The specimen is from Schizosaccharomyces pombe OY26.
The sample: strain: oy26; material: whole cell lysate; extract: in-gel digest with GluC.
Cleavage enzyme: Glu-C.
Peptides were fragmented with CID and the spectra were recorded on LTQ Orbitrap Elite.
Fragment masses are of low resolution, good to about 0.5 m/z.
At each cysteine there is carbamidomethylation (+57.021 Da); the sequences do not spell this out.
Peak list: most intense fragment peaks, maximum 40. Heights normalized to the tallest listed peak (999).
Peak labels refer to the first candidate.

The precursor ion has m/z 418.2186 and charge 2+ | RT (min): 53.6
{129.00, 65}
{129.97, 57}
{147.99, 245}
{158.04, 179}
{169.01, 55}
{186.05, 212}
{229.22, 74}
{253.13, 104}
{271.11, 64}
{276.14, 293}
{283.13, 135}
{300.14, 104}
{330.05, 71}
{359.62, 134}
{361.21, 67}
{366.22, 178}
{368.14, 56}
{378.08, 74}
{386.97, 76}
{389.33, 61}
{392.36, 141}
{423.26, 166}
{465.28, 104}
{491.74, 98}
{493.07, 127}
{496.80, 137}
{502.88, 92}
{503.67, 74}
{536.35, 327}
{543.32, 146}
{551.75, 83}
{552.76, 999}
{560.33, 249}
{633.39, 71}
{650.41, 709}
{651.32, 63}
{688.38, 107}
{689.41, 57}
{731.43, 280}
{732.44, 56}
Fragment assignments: 147.99 = y_1, 158.04 = a_2, 169.01 = b_2-NH3, 186.05 = b_2, 276.14 = y_2, 283.13 = b_3-NH3, 300.14 = b_3, 361.21 = y_6^2, 423.26 = y_3, 536.35 = y_4, 543.32 = b_5-NH3, 560.33 = b_5, 633.39 = y_5-NH3, 650.41 = y_5, 651.32 = y_5+i, 688.38 = b_6, 689.41 = b_6+i
Sequence: NANLFKE, firm, 99%
Chemical formula: C37H58N10O12 | Backbone bonds with an ion: 6 of 6 | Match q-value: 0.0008 | Protein: Ran-specific GTPase-activating protein 1 (sbp1, Q09717) | Residues: 193-199